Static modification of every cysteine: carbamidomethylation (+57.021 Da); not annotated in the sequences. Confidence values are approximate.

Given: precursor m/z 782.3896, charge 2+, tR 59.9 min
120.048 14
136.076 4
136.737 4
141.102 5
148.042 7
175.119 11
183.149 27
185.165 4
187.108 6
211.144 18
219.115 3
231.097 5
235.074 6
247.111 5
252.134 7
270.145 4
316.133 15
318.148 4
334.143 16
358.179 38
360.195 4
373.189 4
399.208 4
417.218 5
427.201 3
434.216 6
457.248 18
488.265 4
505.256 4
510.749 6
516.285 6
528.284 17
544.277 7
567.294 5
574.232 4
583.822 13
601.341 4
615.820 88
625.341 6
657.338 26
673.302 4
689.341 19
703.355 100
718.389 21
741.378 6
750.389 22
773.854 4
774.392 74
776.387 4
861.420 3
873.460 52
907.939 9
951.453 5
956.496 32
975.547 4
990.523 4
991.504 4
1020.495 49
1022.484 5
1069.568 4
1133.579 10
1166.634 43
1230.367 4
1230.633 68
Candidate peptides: {"VSM[Oxidation]PIM[Oxidation]VAPTAMQR": "99%"}
Mods: oxidation on M3 and oxidation on M6 | Molecular formula: C65H114N18O20S3 | Calculated monoisotopic mass: 1562.7619 Da | Error: +1.8 ppm | Explained intensity: 85% | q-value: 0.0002 | Residues whose order the peaks leave open: V1-S2, P9-T10, M12-Q13
Peaks accounted for: 175.119: y1, 434.216: y3, 505.256: y4, 703.355: y6, 774.392: y7, 873.460: y8, 1020.495: y9, 510.749: y9 2+, 1133.579: y10, 567.294: y10 2+, 1230.633: y11, 615.820: y11 2+, 689.341: y12 2+, 187.108: b2, 334.143: b3, 544.277: b5, 861.420: b8, 956.496: y9-CH4SO, 1166.634: y11-CH4SO, 583.822: y11-CH4SO 2+, 657.338: y12-CH4SO 2+, 270.145: b3-CH4SO, 316.133: b3-H2O, 673.302: b6-H2O, 516.285: a5, 750.389: prec-CH4SO 2+, 183.149: int. PI-CO, 211.144: int. PI, 219.115: int. M[Oxidation]V-CO, 235.074: int. SM[Oxidation], 247.111: int. M[Oxidation]V, 318.148: int. M[Oxidation]VA, 358.179: int. M[Oxidation]PI, 360.195: int. IM[Oxidation]V, 457.248: int. PIM[Oxidation]V, 528.284: int. PIM[Oxidation]VA, 625.341: int. PIM[Oxidation]VAP

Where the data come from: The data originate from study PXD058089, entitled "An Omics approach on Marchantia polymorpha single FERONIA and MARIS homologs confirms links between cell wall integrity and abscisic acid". The specimen is from Marchantia polymorpha. Experimental condition: run type: fraction series; material: thallus with rhizoids; pooled conditions: Tak-1, Tak-2, Mpfer-1, Mpmri-1; extract: strong cation exchange fractionation; fraction: SCX fraction 6. Protease: trypsin. Measured on Q Exactive Plus (HCD).